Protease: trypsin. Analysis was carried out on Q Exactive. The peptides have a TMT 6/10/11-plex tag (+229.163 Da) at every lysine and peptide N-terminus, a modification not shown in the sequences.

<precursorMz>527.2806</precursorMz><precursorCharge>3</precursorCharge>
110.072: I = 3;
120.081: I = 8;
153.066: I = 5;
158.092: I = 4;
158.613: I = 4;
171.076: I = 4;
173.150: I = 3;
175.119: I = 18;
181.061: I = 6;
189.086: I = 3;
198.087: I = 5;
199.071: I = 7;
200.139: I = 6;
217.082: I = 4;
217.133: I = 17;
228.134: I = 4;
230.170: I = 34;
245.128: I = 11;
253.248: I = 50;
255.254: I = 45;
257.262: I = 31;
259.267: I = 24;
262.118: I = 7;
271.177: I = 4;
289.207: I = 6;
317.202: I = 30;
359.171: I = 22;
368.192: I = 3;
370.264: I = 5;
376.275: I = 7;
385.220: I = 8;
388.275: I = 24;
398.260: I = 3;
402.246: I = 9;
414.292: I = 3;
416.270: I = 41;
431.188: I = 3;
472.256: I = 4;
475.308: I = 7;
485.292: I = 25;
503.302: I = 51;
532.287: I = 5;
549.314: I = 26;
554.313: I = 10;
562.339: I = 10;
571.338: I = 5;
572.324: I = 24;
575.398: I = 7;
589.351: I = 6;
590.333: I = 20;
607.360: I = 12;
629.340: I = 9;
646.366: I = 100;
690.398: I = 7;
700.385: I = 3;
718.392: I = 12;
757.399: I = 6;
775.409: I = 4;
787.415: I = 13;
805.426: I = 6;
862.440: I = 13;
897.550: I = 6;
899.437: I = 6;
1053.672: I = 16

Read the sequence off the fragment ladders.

The neutral mass is 1578.820 Da for the 3+ precursor at m/z 527.2806.

The y-ion series, read from the C-terminus, with a start of 19.018 (water plus a proton):
y1 175.119: +156.101 = R
y3 402.246: +227.127 = possibly A + R, or L/I + N, or Q + V
y4 549.314: +147.068 = F
y5 646.366: +97.052 = P
y6 775.409: +129.043 = E
y7 862.440: +87.031 = S
The gap from the last y ion to the whole peptide (MH+) is 717.39, which corresponds to a gap (residues unknown)

b ions read from the N-terminal end; the starting point is a proton (1.007):
b1 317.202: +316.195 = S with the terminal +229.16
b2 416.270: +99.068 = V
b3 503.302: +87.032 = S
b4 590.333: +87.031 = S
b5 718.392: +128.059 = Q
b6 805.426: +87.034 = S

So far the sequence reads SVSSQSEPF[227.127 Da]R, with masses in place of the unread parts.

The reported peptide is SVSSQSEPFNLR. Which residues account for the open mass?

The gap of 227.127 is NL, calculated 227.127.
The peptide's calculated mass is 1578.820 Da.

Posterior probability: 99%
Matched peaks:
- 120.081: Imm-F
- 158.092: y1-NH3
- 175.119: y1
- 189.086: internal SE-CO
- 199.071: internal SE-H2O
- 200.139: internal NL-CO
- 217.082: internal SE
- 217.133: internal PF-CO
- 228.134: internal NL
- 230.170: tag ion
- 245.128: internal PF
- 262.118: internal FN
- 271.177: y2-NH3
- 289.207: a1
- 317.202: b1
- 359.171: internal PFN
- 385.220: y3-NH3
- 388.275: a2
- 398.260: b2-H2O
- 402.246: y3
- 416.270: b2
- 472.256: internal PFNL
- 475.308: a3
- 485.292: b3-H2O
- 503.302: b3
- 532.287: y4-NH3
- 549.314: y4
- 562.339: a4
- 572.324: b4-H2O
- 590.333: b4
- 629.340: y5-NH3
- 646.366: y5
- 690.398: a5
- 700.385: b5-H2O
- 718.392: b5
- 757.399: y6-H2O
- 775.409: y6
- 787.415: b6-H2O
- 805.426: b6
- 862.440: y7